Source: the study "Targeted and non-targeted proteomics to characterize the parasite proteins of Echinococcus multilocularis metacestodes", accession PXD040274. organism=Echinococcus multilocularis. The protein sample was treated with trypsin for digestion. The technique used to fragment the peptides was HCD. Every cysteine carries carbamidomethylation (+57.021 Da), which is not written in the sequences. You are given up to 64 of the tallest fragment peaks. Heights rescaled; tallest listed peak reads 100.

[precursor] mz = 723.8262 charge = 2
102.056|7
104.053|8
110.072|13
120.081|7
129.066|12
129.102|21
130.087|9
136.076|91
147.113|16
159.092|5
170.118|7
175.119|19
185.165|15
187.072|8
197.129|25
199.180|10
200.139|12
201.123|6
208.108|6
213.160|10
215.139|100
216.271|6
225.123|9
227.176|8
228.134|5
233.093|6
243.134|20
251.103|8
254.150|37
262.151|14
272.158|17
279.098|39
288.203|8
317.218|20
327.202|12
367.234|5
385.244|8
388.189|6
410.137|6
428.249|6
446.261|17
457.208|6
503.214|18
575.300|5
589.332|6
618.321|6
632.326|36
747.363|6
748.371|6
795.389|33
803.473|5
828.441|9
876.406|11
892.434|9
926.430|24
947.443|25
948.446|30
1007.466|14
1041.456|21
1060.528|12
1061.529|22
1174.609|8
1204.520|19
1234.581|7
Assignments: 215.139 -> a2+ | 136.076 -> immonium Y | 279.098 -> YD internal | 632.326 -> y6+ | 795.389 -> y7+ | 926.430 -> y8+ | 1041.456 -> y9+ | 129.102 -> y1-H2O+ | 317.218 -> y3+ | 243.134 -> b2+ | 1204.520 -> y10+ | 503.214 -> b4-H2O+ | 446.261 -> y4+ | 147.113 -> y1+ | 130.087 -> y1-NH3+ | 225.123 -> b2-H2O+ | 251.103 -> YD-CO internal | 104.053 -> immonium M | 187.072 -> GE internal | 102.056 -> a1+ | 410.137 -> YDM internal | 388.189 -> b3-H2O+ | 428.249 -> y4-H2O+ | 575.300 -> y5+
Leading candidate: EIYDMYGEEGLK (confident)
Modifications: none; Chemical formula: C64H95N13O23S; Monoisotopic mass: 1445.6384 Da; Explained intensity: 55%; Bond coverage: 9 of 11; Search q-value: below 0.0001; Protein: DnaJ homolog subfamily B member 13 (A0A068Y8S0); Position in protein: 86-97; Protein's organism: Echinococcus multilocularis; Observed mass: 1445.638 Da
Likely also present: ASILLAEENSEIR, charge 2, m/z 722.89; its peaks: 175.119 -> y1+ | 272.158 -> b3+ | 288.203 -> y2+ | 385.244 -> b4+ | 618.321 -> y5+ | 747.363 -> y6+ | 876.406 -> y7+ | 947.443 -> y8+ | 1060.528 -> y9+